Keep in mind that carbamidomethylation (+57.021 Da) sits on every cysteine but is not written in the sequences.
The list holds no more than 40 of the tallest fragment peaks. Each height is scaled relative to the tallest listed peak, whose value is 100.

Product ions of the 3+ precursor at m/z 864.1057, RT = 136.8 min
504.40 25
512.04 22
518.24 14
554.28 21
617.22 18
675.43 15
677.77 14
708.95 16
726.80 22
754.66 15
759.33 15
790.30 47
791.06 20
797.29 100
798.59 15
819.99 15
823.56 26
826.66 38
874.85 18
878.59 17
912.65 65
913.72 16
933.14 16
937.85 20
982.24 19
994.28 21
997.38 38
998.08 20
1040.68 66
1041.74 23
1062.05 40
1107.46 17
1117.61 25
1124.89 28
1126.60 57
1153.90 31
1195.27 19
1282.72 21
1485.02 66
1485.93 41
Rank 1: SNHEEEVADLLAQ(deam)IQASHITVER (moderate, 80%); else SNHEEEVADLLAQIQ(deam)ASHITVER (very low, 10%)
The peaks do not settle the modification site.
Organism: Bos taurus | Measured neutral mass: 2589.295 Da
Assignments, assuming the first: 504.40 (y4) | 754.66 (y6) | 912.65 (y8) | 1040.68 (y9) | 1153.90 (y10) | 1282.72 (y11) | 677.77 (y12++) | 790.30 (y14++) | 933.14 (y17++) | 997.38 (y18++) | 1062.05 (y19++) | 1126.60 (y20++) | 1195.27 (y21++) | 797.29 (y21+++) | 823.56 (y7-H2O) | 878.59 (b8-H2O) | 1107.46 (b10-NH3) | 913.72 (y8 13C) | 1041.74 (y9 13C)

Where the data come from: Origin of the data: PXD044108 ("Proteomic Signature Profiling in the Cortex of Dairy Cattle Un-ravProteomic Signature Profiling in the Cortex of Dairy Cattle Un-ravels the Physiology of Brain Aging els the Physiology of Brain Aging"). The biological material was derived from Bos taurus. Sample conditions: material: brain cortex; health: healthy; treatment: adult (7-12 years). The proteins had been digested by trypsin. Fragmentation: CID; instrument: LTQ Orbitrap. Fragment tolerance: 0.5 m/z.